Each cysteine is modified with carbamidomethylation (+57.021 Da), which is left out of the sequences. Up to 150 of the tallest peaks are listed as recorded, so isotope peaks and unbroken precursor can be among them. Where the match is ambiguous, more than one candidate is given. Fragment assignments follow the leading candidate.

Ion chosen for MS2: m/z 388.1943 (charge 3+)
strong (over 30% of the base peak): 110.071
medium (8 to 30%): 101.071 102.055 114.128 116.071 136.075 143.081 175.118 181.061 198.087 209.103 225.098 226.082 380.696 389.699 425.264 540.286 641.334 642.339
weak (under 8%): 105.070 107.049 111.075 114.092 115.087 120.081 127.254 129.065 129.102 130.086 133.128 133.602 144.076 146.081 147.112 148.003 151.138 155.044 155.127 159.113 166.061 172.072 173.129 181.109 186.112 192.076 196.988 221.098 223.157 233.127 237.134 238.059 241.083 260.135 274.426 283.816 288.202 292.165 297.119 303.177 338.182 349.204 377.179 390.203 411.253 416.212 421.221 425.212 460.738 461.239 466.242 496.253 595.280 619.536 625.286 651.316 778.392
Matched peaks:
m/z 175.118: y1
m/z 288.202: y2
m/z 425.264: y3
m/z 540.286: y4
m/z 641.334: y5
m/z 778.392: y6
m/z 425.212: y7++
m/z 283.816: y7+++
m/z 460.738: y8++
m/z 496.253: y9++
m/z 172.072: b1
m/z 380.696: y6-H2O++
m/z 416.212: y7-H2O++
m/z 225.098: b2-H2O
m/z 226.082: b2-NH3
m/z 297.119: b3-NH3
m/z 144.076: a1
m/z 115.087: internal-AA-CO
m/z 143.081: internal-AA
m/z 181.109: internal-AH-CO
m/z 209.103: internal-AH
m/z 101.071: immonium Q
m/z 110.071: immonium H
m/z 111.075: immonium H isotope
m/z 461.239: y8++ isotope
m/z 642.339: y5 isotope
Sequence: [Carbamyl]-QAAAHTDHLR
Certainty: secure
Mods: carbamylation on the N-terminus; Theoretical neutral mass: 1161.5639 Da; Bond coverage: 9 of 9; Protein: MICOS complex subunit MIC60 (IMMT, Q16891); Position in protein: 486-495; Observed mass: 1161.561 Da

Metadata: The material is from Homo sapiens. Conditions of this sample: material: cultured cells; method: SILAC triplex (light, medium, heavy), Q Exactive HCD DDA; mixed cell types: embryonic stem cells, embryonic stem cell-derived MSC, bone marrow-derived MSC; extract: chromatin-bound protein fraction; fraction: 7. Proteins were cut into peptides with trypsin. Dissociation method: HCD.